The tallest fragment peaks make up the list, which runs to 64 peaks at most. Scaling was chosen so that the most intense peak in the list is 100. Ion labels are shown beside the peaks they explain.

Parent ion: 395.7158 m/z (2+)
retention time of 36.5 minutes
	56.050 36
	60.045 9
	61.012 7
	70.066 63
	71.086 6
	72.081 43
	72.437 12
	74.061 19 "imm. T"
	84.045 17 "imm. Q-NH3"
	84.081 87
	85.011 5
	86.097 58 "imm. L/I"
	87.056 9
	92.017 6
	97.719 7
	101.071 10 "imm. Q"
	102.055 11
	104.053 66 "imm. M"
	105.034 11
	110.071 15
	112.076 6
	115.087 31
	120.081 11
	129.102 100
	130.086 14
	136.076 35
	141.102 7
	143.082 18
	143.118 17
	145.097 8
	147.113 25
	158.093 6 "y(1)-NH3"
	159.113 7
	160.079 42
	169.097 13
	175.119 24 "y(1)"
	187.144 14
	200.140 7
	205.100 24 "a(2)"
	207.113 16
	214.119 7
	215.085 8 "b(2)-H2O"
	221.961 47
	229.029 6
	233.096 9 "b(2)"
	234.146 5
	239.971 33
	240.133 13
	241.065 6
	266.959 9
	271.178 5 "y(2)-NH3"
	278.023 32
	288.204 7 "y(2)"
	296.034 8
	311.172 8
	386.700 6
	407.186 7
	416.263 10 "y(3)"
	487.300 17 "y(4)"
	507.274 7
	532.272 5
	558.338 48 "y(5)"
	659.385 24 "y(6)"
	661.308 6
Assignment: MTAAQLR (99%)
Modified residues: none; Molecular formula: C32H59N11O10S; Monoisotopic mass: 789.4167 Da; Bonds covered: 6 of 6; From protein: Something that sticks like glue, isoform A (snama, Q9XZ21); Location: 758-764; Organism: Drosophila melanogaster; Precursor neutral mass: 789.417 Da

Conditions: The sample material stems from Drosophila melanogaster. Experimental condition: material: whole adult flies; extract: anti-GFP immunoprecipitate. The sample was digested using trypsin. Spectrometer: Q Exactive.